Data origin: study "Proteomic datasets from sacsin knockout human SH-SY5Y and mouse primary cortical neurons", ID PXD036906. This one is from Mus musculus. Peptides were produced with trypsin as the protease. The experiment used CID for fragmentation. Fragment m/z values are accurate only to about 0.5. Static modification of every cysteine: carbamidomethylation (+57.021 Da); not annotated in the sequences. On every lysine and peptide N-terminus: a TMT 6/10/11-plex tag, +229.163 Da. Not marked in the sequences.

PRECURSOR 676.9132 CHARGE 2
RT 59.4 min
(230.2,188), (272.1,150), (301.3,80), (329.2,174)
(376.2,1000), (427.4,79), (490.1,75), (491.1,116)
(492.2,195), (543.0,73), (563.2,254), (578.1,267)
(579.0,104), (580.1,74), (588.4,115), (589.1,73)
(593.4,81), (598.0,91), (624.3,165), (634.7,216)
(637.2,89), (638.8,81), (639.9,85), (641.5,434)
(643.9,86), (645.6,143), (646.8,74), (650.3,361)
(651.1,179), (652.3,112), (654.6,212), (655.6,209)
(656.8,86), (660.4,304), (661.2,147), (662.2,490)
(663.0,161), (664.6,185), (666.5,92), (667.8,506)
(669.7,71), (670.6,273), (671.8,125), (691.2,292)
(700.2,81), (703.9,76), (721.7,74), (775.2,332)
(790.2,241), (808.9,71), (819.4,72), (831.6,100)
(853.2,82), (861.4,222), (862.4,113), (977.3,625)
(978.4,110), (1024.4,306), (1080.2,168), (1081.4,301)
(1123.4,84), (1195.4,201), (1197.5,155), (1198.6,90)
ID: VYAVLSDK
Confidence in the match: confident
Formula: C57[13C]8H107N11[15N]2O17
Monoisotopic mass: 1351.8117 Da
Explained intensity: 45%
Backbone bonds with an ion: 7 of 7
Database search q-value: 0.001
Protein match: DnaJ homolog subfamily C member 9 (Dnajc9, Q91WN1)
Taxon: Mus musculus
Order taken from the database: none
Ion assignments:
(230.2,188) = none, (272.1,150) = none, (301.3,80) = none, (329.2,174) = b1+
(376.2,1000) = y1+, (427.4,79) = none, (490.1,75) = none, (491.1,116) = y2+
(492.2,195) = b2+, (543.0,73) = none, (563.2,254) = b3+, (578.1,267) = y3+
(579.0,104) = y3+ isotope, (580.1,74) = none, (588.4,115) = none, (589.1,73) = none
(593.4,81) = none, (598.0,91) = none, (624.3,165) = none, (634.7,216) = none
(637.2,89) = none, (638.8,81) = none, (639.9,85) = none, (641.5,434) = none
(643.9,86) = none, (645.6,143) = none, (646.8,74) = none, (650.3,361) = none
(651.1,179) = none, (652.3,112) = none, (654.6,212) = none, (655.6,209) = none
(656.8,86) = none, (660.4,304) = none, (661.2,147) = none, (662.2,490) = b4+
(663.0,161) = b4+ isotope, (664.6,185) = none, (666.5,92) = none, (667.8,506) = precursor-H2O++
(669.7,71) = none, (670.6,273) = none, (671.8,125) = none, (691.2,292) = y4+
(700.2,81) = none, (703.9,76) = none, (721.7,74) = none, (775.2,332) = b5+
(790.2,241) = y5+, (808.9,71) = none, (819.4,72) = none, (831.6,100) = none
(853.2,82) = none, (861.4,222) = y6+, (862.4,113) = none, (977.3,625) = b7+
(978.4,110) = b7+ isotope, (1024.4,306) = y7+, (1080.2,168) = none, (1081.4,301) = none
(1123.4,84) = none, (1195.4,201) = none, (1197.5,155) = none, (1198.6,90) = none